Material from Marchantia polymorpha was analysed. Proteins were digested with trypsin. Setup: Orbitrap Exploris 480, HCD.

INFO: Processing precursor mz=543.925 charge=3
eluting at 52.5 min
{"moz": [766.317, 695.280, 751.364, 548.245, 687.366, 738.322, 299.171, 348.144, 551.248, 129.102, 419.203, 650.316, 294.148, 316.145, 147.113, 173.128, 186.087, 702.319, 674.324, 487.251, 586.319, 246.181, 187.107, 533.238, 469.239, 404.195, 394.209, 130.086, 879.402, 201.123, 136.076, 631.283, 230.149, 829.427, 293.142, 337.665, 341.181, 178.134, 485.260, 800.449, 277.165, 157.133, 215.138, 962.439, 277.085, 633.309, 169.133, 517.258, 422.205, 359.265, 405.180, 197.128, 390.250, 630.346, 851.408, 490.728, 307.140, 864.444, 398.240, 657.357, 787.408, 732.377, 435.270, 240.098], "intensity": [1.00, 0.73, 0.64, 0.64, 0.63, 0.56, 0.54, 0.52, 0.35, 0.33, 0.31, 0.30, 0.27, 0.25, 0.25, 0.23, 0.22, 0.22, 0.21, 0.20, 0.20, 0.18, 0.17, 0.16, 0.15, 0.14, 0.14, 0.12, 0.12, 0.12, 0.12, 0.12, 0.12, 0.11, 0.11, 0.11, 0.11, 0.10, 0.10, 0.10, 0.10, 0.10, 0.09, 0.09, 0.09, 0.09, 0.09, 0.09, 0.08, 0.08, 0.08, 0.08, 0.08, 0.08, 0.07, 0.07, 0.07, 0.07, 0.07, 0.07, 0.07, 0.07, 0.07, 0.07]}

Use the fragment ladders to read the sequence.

The precursor at m/z 543.925 with charge 3+ has a neutral mass of 1628.753 Da.

In the y series, reading runs from the C-terminus and begins at water plus a proton (19.018):
y1 147.113: +128.095 = K
y2 294.148: +147.035 = M(+15.99)
y3 422.205: +128.057 = Q
y4 551.248: +129.043 = E
y5 650.316: +99.068 = V
y6 751.364: +101.048 = T
y7 864.444: +113.080 = L/I
Remainder from the last y ion to MH+: 765.32 = a gap that this step does not resolve

Reading from the N-terminal end, the b series starts at a proton (1.007):
b? 419.203: +418.196 = a gap that this step does not resolve
b? 548.245: +129.042 = E
b? 695.280: +147.035 = M(+15.99)
b? 766.317: +71.037 = A
b? 879.402: +113.085 = L/I

The steps fix [418.196]EM(ox)ALTVEQM(ox)K, where a mass stands for residues that they leave open. Each L may be isoleucine.

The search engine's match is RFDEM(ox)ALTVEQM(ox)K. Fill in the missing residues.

418.196 Da is RFD, whose residues add up to 418.196.
Whole peptide: calculated 1628.754 Da, measured 1628.753.

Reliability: confident, 99%
Assignments: 129.10 = y1-H2O | 130.09 = y1-NH3 | 147.11 = y1 | 173.13 = internal TV-CO | 197.13 = internal LT-H2O | 201.12 = internal TV | 215.14 = internal LT | 230.15 = y2-CH4SO | 277.09 = internal EM(ox) | 294.15 = y2 | 348.14 = b5^2 | 404.20 = y3-H2O | 405.18 = y3-NH3 | 419.20 = b3 | 422.21 = y3 | 487.25 = y4-CH4SO | 490.73 = b8^2 | 533.24 = y4-H2O | 548.25 = b4 | 551.25 = y4 | 586.32 = y5-CH4SO | 631.28 = b5-CH4SO | 650.32 = y5 | 687.37 = y6-CH4SO | 695.28 = b5 | 702.32 = b6-CH4SO | 738.32 = a6 | 751.36 = y6 | 766.32 = b6 | 800.45 = y7-CH4SO | 851.41 = a7 | 864.44 = y7 | 879.40 = b7 | 962.44 = b8-H2O